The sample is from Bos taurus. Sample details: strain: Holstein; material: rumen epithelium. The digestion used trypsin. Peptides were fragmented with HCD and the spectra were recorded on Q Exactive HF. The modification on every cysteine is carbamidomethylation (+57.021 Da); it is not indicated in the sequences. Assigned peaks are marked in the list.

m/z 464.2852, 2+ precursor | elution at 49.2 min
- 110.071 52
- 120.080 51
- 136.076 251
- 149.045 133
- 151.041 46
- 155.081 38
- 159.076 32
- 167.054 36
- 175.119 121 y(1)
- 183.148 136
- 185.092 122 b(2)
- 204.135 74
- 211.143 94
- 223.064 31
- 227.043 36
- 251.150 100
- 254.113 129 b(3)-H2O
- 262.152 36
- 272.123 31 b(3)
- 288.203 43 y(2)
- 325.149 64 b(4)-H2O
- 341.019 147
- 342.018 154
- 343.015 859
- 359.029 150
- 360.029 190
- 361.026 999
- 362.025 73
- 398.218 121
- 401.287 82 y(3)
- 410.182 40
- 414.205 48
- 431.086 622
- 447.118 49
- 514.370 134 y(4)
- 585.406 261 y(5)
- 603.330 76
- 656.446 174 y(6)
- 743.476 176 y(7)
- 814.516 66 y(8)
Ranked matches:
  (ac)-AASAALILR 0.99
Theoretical neutral mass: 926.5549 Da
Precursor error: +1.0 ppm
Cleavages seen: 8 of 8
Protein match: COMM domain containing 10 (COMMD10, A4FUB5)
Protein positions: 2-10
Taxon: Bos taurus
Order not fixed by the main ion series: none